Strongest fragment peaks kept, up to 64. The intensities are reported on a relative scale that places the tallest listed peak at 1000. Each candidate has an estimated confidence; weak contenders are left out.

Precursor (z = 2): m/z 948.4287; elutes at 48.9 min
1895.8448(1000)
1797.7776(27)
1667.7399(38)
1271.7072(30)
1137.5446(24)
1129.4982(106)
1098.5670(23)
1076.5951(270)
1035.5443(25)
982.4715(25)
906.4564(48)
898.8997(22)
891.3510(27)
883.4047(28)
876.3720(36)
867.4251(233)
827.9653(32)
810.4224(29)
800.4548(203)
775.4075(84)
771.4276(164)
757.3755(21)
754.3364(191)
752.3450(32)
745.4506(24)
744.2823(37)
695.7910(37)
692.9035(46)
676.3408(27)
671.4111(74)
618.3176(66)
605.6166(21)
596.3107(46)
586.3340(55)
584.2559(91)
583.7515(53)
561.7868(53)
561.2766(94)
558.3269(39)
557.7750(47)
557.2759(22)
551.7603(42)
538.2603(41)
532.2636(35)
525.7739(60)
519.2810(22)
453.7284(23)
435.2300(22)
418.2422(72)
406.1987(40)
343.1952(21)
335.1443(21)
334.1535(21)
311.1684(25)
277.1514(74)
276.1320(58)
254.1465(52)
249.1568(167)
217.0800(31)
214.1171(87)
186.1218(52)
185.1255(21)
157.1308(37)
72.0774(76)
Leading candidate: VEDEKHDPTDFMAAYK
Confidence: 60%
Observed mass: 1894.843 Da
Matched peaks: 1667.7399 = y14; 898.8997 = y15^2; 583.7515 = b10^2; 435.2300 = y4-NH3; 584.2559 = b5-NH3; 1895.8448 = p

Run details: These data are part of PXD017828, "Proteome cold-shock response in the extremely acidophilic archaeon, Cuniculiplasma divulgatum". Organism of origin: Cuniculiplasma divulgatum. Cells bead-beaten in ammonium bicarbonate with protease inhibitors; RapiGest denaturation, DTT/iodoacetamide, overnight trypsin digestion; glycophosphorylase B standard spiked; nanoACQUITY UPLC with SYNAPT G2-Si label-free quantification. The enzyme used for digestion was trypsin.